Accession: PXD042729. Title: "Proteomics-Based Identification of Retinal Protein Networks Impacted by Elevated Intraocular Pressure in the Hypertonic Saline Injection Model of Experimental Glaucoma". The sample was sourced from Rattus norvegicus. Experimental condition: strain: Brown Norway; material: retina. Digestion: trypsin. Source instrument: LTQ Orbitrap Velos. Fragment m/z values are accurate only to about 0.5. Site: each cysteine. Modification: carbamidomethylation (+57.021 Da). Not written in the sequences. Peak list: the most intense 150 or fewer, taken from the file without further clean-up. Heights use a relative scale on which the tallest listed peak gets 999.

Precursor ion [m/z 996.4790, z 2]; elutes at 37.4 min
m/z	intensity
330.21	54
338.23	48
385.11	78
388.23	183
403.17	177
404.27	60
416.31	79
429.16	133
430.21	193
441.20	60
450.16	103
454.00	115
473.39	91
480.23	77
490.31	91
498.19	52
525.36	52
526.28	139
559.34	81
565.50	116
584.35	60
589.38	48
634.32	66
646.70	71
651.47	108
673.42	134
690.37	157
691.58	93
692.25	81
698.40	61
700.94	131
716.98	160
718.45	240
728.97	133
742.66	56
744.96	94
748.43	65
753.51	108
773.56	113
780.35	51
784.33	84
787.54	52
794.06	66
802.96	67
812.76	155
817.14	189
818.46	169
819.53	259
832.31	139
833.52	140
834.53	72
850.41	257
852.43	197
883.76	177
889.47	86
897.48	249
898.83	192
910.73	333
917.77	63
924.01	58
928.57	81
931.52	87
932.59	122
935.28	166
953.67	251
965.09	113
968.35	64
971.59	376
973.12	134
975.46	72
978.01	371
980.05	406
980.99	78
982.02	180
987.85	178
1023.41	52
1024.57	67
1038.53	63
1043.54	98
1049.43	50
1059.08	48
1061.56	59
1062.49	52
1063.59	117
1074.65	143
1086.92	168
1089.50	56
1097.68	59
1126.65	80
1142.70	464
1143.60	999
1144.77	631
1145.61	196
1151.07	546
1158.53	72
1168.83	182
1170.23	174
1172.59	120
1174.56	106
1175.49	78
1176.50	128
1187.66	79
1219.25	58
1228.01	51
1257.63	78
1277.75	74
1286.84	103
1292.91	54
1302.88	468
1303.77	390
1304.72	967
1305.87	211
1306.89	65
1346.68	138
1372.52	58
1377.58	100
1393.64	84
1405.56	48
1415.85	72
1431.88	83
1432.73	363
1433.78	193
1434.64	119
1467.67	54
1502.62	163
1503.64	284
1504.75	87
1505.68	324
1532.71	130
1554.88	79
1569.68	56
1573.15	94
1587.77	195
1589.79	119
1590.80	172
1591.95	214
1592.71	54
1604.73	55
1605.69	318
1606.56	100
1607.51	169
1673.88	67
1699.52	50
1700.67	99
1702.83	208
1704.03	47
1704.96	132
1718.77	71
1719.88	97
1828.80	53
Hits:
- CELSAECPNLTESLLQK (confidence 99%)
Mods: only the fixed ones
Monoisotopic mass: 1990.9340 Da
Bonds covered: 9 of 16
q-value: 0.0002
Source protein: Beta-crystallin B3 (Crybb3, P02524)
Measured neutral mass: 1990.943 Da
Stretches of unproven order: C1-E2, P8-N9, T11-L14, L15-K17
Fragment ions: 385.11: b3-H2O; 388.23: y3; 403.17: b3; 404.27: b3 13C; 490.31: b4; 690.37: b6; 818.46: y7; 832.31: b7-H2O; 850.41: b7; 931.52: y8; 987.85: prec-H2O(2+); 1043.54: b9-H2O; 1061.56: b9; 1142.70: y10; 1174.56: b10; 1175.49: b10 13C; 1257.63: b11-H2O; 1302.88: y11; 1303.77: y11 13C; 1431.88: y12; 1587.77: b14-NH3; 1589.79: y14; 1604.73: b14; 1702.83: y15; 1704.03: y15 13C; 1828.80: b16-NH3